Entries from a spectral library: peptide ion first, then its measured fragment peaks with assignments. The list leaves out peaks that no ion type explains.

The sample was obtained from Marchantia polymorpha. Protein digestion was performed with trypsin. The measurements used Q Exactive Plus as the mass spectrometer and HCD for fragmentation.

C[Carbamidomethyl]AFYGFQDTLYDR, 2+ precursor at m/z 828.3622
(1114.512 683) y9
(1057.490 224) y8
(910.424 367) y7
(893.395 85) y7-NH3
(892.406 39) y7-H2O
(782.365 276) y6
(667.339 173) y5
(639.290 79) y10++
(566.292 74) y4
(529.250 23) y8++
(453.206 144) y3
(368.159 49) internal FYG
(290.144 111) y2
(276.135 34) internal FQ
(221.092 45) internal YG
(175.118 220) y1
(136.075 999) immonium Y
(120.081 432) immonium F
(101.071 32) immonium Q
Probability: 99%

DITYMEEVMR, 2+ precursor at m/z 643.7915
(1058.462 542) y8
(1040.450 16) y8-H2O
(957.414 416) y7
(794.351 615) y6
(663.312 313) y5
(634.789 14) p-H2O++
(534.269 118) y4
(475.219 50) b4-H2O
(405.227 71) y3
(390.131 22) internal MEE
(330.165 155) b3
(312.155 210) b3-H2O
(306.158 67) y2
(289.132 21) y2-NH3
(265.118 110) internal TY
(261.090 20) internal ME
(247.107 18) internal TY-H2O
(237.123 291) internal TY-CO
(229.118 349) b2
(215.138 31) internal IT
(201.123 999) a2
(187.144 13) internal IT-CO
(175.119 146) y1
(158.092 15) y1-NH3
(136.075 156) immonium Y
(104.053 23) immonium M
(102.055 17) immonium E
Probability: 99%

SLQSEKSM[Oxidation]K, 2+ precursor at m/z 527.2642
(907.417 69) b8
(889.400 41) b8-H2O
(836.378 139) y7-NH3
(725.344 62) y6
(708.316 80) y6-NH3
(638.313 529) y5
(621.294 40) y5-NH3
(620.307 101) y5-H2O
(545.258 119) b5
(518.259 430) p-H2O++
(509.272 389) y4
(416.215 57) b4
(363.173 62) y6++
(329.182 77) b3
(201.124 34) b2
(147.113 472) y1
(130.086 277) y1-NH3
(129.102 999) y1-H2O
(102.055 268) immonium E
(101.071 76) immonium Q
Probability: 95%